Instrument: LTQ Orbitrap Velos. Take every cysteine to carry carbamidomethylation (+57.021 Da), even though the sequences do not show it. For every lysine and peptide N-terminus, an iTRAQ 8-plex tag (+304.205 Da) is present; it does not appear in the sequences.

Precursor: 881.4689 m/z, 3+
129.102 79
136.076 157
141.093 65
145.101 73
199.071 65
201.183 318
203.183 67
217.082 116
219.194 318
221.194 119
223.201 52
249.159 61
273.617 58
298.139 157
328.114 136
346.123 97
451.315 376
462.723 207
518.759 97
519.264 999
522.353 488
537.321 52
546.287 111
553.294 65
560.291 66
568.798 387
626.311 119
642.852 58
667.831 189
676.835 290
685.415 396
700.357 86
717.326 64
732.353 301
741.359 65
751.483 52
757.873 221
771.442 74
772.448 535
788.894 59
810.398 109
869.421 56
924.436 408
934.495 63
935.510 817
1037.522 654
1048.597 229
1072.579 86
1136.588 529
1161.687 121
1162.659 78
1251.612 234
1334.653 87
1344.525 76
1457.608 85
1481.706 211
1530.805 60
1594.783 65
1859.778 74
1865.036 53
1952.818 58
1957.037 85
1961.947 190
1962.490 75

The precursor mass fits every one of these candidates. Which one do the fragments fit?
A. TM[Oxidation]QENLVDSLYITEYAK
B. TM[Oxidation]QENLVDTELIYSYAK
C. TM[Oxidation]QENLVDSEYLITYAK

B.

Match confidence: very strong, 99%
Fragment annotation:
935.510: y5
1037.522: b6
772.448: y4
1136.588: b7
522.353: y2
924.436: b5
685.415: y3
451.315: y1
1251.612: b8
1048.597: y6
1481.706: b10
136.076: immonium Y
328.114: internal-DTE-H2O
1161.687: y7
217.082: internal-DT
810.398: b4
346.123: internal-DTE
1334.653: b9-H2O
1072.579: b7-CH4SO
553.294: b2
1594.783: b11
199.071: internal-DT-H2O
1530.805: b11-CH4SO